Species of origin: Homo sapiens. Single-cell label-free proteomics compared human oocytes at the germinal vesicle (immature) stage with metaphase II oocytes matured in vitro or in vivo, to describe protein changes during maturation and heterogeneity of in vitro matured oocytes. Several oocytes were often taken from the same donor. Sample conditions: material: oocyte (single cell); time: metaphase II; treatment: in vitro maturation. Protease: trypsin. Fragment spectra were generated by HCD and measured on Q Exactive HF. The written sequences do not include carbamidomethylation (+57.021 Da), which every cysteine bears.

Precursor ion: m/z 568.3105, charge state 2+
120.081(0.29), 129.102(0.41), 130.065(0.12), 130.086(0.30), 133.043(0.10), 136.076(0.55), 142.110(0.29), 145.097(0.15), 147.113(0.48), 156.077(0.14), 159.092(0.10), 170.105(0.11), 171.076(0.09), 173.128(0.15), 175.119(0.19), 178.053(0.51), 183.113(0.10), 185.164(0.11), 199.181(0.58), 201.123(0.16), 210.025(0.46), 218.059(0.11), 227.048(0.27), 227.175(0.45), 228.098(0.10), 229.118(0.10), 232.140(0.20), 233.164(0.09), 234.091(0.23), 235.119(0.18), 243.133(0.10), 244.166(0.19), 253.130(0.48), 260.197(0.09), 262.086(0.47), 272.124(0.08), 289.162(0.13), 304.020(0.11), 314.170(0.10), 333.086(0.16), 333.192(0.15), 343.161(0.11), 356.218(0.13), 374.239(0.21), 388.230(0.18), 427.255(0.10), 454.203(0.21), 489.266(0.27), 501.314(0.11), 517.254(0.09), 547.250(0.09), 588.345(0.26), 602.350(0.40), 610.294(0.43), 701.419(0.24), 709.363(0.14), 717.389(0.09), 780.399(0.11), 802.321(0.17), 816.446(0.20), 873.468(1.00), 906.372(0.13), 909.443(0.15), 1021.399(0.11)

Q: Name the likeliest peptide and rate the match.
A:
1. LLEAVGVSNPH - 99%

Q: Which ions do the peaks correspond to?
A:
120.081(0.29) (none), 129.102(0.41) (none), 130.065(0.12) (none), 130.086(0.30) (none), 133.043(0.10) (none), 136.076(0.55) (none), 142.110(0.29) (none), 145.097(0.15) (none), 147.113(0.48) (none), 156.077(0.14) (y1+), 159.092(0.10) (none), 170.105(0.11) (none), 171.076(0.09) (none), 173.128(0.15) (none), 175.119(0.19) (none), 178.053(0.51) (none), 183.113(0.10) (none), 185.164(0.11) (none), 199.181(0.58) (a2+), 201.123(0.16) (none), 210.025(0.46) (none), 218.059(0.11) (none), 227.048(0.27) (none), 227.175(0.45) (b2+), 228.098(0.10) (none), 229.118(0.10) (none), 232.140(0.20) (none), 233.164(0.09) (none), 234.091(0.23) (none), 235.119(0.18) (y2-H2O+), 243.133(0.10) (none), 244.166(0.19) (none), 253.130(0.48) (y2+), 260.197(0.09) (none), 262.086(0.47) (none), 272.124(0.08) (none), 289.162(0.13) (none), 304.020(0.11) (none), 314.170(0.10) (int(LEA)), 333.086(0.16) (none), 333.192(0.15) (none), 343.161(0.11) (none), 356.218(0.13) (b3+), 374.239(0.21) (none), 388.230(0.18) (none), 427.255(0.10) (b4+), 454.203(0.21) (y4+), 489.266(0.27) (none), 501.314(0.11) (none), 517.254(0.09) (none), 547.250(0.09) (none), 588.345(0.26) (none), 602.350(0.40) (none), 610.294(0.43) (y6+), 701.419(0.24) (none), 709.363(0.14) (y7+), 717.389(0.09) (none), 780.399(0.11) (y8+), 802.321(0.17) (none), 816.446(0.20) (none), 873.468(1.00) (none), 906.372(0.13) (none), 909.443(0.15) (y9+), 1021.399(0.11) (none)

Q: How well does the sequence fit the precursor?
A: m/z (calc) = 568.3089; error = +2.7 ppm.

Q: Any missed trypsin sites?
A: No, none.

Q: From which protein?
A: NACHT, LRR and PYD domains-containing protein 14 (NLRP14, Q86W24), residues 1062 to 1072.

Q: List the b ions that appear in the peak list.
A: b2, b3 and b4.